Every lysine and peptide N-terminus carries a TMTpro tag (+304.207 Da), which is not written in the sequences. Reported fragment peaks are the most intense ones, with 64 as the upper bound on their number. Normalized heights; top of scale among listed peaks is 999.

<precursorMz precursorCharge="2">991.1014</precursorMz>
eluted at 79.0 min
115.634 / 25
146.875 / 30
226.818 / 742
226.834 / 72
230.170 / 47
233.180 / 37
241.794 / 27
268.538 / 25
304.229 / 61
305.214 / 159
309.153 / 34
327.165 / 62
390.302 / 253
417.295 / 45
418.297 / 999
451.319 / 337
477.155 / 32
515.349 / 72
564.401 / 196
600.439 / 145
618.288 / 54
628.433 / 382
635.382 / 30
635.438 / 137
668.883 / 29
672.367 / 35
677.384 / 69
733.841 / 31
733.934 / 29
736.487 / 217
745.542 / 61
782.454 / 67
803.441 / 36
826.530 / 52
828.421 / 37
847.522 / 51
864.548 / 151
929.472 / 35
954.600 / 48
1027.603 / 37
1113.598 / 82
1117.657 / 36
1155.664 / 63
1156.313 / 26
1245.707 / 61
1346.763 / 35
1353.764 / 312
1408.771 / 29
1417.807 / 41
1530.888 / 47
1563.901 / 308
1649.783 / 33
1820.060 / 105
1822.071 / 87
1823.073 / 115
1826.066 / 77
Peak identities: 451.319 (y1+); 564.401 (y2+); 635.438 (y3+); 736.487 (y4+); 864.548 (y5+); 1027.603 (y6+); 1155.664 (y7+); 1353.764 (y9+); 677.384 (y9++); 733.934 (y10++); 1563.901 (y11+); 782.454 (y11++); 418.297 (b1+); 515.349 (b2+); 628.433 (b3+); 826.530 (b5+); 954.600 (b6+); 1117.657 (b7+); 1245.707 (b8+); 1346.763 (b9+); 1417.807 (b10+); 1530.888 (b11+); 847.522 (y5-NH3+); 668.883 (y9-NH3++); 390.302 (a1+); 600.439 (a3+); 309.153 (internal-PTQ-H2O); 327.165 (internal-PTQ); 618.288 (internal-PTQYQ); 305.214 (intact tag)
Call: LPLPTQYQTAIK 0.99
Modifications: only the fixed ones
Chemical formula: C80[13C]14H155N17[15N]4O24
Mass error: -1.1 ppm
Backbone bonds with an ion: 10 of 11
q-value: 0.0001
Order not fixed by the main ion series: P4-T5

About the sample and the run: Digest: trypsin. Spectrometer: Orbitrap Fusion Lumos.